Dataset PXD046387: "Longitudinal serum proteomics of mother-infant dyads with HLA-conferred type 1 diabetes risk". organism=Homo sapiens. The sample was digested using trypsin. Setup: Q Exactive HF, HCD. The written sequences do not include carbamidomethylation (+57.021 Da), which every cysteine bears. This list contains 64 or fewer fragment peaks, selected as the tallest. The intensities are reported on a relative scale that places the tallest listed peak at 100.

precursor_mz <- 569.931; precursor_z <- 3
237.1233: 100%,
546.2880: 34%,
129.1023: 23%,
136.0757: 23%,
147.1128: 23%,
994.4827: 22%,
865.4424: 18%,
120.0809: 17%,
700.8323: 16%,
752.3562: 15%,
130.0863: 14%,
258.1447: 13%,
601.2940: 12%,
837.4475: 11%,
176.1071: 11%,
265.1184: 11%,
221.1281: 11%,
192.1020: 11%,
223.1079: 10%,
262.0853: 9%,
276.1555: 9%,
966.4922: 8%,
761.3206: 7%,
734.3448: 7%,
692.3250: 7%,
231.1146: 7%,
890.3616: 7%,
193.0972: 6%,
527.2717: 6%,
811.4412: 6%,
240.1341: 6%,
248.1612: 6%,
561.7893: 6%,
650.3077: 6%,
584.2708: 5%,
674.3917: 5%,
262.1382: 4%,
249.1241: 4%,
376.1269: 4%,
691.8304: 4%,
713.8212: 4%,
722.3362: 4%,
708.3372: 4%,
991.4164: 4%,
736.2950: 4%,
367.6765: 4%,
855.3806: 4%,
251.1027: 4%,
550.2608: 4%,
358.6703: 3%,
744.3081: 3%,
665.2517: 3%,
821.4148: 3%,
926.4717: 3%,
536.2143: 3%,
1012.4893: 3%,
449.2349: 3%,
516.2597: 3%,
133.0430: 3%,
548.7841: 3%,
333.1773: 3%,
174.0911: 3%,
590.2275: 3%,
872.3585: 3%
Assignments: no assignments
Possible identities: none found
Neutral mass: 1706.771 Da